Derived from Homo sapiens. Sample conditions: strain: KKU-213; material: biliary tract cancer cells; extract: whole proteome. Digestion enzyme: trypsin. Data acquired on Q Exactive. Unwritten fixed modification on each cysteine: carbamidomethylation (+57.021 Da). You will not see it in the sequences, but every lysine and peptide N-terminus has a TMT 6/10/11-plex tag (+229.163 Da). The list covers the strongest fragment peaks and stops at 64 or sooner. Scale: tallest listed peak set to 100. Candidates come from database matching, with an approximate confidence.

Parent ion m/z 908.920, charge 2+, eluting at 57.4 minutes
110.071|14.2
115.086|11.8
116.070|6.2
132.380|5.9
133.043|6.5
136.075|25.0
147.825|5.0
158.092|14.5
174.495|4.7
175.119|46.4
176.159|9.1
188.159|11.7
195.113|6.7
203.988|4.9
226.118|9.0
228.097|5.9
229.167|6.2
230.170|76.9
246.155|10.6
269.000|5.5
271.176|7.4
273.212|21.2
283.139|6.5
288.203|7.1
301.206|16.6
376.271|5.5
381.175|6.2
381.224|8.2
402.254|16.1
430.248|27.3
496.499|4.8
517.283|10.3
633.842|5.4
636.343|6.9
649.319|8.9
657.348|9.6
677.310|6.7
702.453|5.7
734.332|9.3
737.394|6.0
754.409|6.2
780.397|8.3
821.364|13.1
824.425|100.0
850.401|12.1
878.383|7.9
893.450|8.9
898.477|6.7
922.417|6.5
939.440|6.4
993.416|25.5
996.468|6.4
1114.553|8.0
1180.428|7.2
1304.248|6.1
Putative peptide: AESCGSGN(+0.98)STGYQIR
Confidence in the match: very strong, 99%
Modified residues: deamidation on N8
Molecular formula: C70[13C]4H118N21[15N]O29S
Calculated mass: 1815.8260 Da
Matched intensity: 67%
Bonds covered: 12 of 14
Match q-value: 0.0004
Protein: ATP-dependent DNA/RNA helicase DHX36 (DHX36, Q9H2U1)
Residues: 281-295
Taxon: Homo sapiens
Neutral mass: 1815.825 Da
Order taken from the database: G11-Q13
Fragment annotation: 133.043 is imm. C(cam), 136.075 is imm. Y, 158.092 is y1-17, 175.119 is y1, 230.170 is intact tag, 271.176 is y2-17, 273.212 is a1, 288.203 is y2, 301.206 is b1, 402.254 is a2, 430.248 is b2, 517.283 is b3, 636.343 is y5, 649.319 is a4, 677.310 is b4, 734.332 is b5, 737.394 is y6, 821.364 is b6, 824.425 is y7, 878.383 is b7, 922.417 is y8-17, 939.440 is y8, 993.416 is b8, 996.468 is y9